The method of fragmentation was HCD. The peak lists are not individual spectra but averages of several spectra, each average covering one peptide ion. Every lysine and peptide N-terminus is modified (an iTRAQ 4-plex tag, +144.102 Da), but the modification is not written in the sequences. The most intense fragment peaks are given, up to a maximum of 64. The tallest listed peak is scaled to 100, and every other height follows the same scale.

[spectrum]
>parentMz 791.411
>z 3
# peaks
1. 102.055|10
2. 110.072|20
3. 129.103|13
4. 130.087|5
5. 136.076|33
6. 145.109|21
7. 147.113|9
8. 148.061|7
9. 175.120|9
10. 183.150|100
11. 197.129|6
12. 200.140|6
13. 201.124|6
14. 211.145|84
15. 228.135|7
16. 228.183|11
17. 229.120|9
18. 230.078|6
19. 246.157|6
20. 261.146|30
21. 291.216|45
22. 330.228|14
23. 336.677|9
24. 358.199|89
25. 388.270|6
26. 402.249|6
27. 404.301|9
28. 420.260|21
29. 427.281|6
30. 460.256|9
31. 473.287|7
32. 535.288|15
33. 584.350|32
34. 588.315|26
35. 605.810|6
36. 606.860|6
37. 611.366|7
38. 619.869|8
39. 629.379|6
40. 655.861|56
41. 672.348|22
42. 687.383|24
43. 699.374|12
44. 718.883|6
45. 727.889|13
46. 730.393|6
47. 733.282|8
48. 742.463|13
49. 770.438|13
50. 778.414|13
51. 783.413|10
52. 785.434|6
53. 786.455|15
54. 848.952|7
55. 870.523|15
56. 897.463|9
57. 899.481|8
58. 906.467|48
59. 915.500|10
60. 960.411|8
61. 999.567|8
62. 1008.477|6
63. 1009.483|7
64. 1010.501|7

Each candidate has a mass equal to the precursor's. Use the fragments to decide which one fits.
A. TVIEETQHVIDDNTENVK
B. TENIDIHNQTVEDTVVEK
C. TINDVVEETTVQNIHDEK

Option C, TINDVVEETTVQNIHDEK.

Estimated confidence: confident
Matched peaks: 102.055 (immonium E); 110.072 (immonium H); 145.109 (tag ion); 246.157 (b1); 291.216 (y1); 336.677 (y4^2+); 402.249 (y2-H2O); 420.260 (y2); 473.287 (b3); 535.288 (y3); 588.315 (b4); 605.810 (y9-NH3^2+); 672.348 (y4); 687.383 (b5); 785.434 (y5); 786.455 (b6); 899.481 (y6); 915.500 (b7); 1010.501 (y7-NH3)